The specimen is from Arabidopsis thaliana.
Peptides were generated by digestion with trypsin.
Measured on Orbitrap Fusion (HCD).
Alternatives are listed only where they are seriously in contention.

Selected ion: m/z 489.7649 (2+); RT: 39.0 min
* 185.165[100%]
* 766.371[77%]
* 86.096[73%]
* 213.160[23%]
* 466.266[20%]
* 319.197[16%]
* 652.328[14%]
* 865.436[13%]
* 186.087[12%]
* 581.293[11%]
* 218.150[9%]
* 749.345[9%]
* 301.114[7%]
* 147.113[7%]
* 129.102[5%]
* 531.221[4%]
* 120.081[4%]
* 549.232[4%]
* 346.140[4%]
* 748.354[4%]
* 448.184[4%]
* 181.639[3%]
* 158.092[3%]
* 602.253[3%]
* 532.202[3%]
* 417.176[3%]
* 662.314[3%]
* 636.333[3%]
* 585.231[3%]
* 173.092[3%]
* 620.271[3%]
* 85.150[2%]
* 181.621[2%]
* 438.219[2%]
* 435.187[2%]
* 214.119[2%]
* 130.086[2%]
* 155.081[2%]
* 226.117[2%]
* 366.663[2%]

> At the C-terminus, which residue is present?
Lysine, written K.

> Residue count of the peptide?
The peptide has 9 residues.

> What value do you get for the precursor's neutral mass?
977.515 Da. Working: subtract the proton mass 1.00728 from the m/z, then multiply by 2.

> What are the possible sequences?
LVNADFTAK (very high)

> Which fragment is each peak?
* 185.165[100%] a2
* 766.371[77%] y7
* 86.096[73%] imm(L/I)
* 213.160[23%] b2
* 466.266[20%] y4
* 319.197[16%] y3
* 652.328[14%] y6
* 865.436[13%] y8
* 186.087[12%] internal-NA
* 581.293[11%] y5
* 218.150[9%] y2
* 749.345[9%] y7-NH3
* 301.114[7%] internal-NAD
* 147.113[7%] y1
* 129.102[5%] y1-H2O
* 531.221[4%] none
* 120.081[4%] imm(F)
* 549.232[4%] none
* 346.140[4%] none
* 748.354[4%] y7-H2O
* 448.184[4%] internal-NADF
* 181.639[3%] none
* 158.092[3%] internal-NA-CO
* 602.253[3%] none
* 532.202[3%] none
* 417.176[3%] none
* 662.314[3%] none
* 636.333[3%] none
* 585.231[3%] none
* 173.092[3%] internal-TA
* 620.271[3%] none
* 85.150[2%] none
* 181.621[2%] none
* 438.219[2%] none
* 435.187[2%] internal-ADFT
* 214.119[2%] internal-VN
* 130.086[2%] y1-NH3
* 155.081[2%] internal-TA-H2O
* 226.117[2%] none
* 366.663[2%] none

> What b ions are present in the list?
b2.

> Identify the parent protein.
D-3-phosphoglycerate dehydrogenase 1, chloroplastic (PGDH1, O49485), residues 449 to 457 (not unique: other genes encoding it, 1).

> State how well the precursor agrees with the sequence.
theoretical_mz=489.7664; error=-3.0 ppm.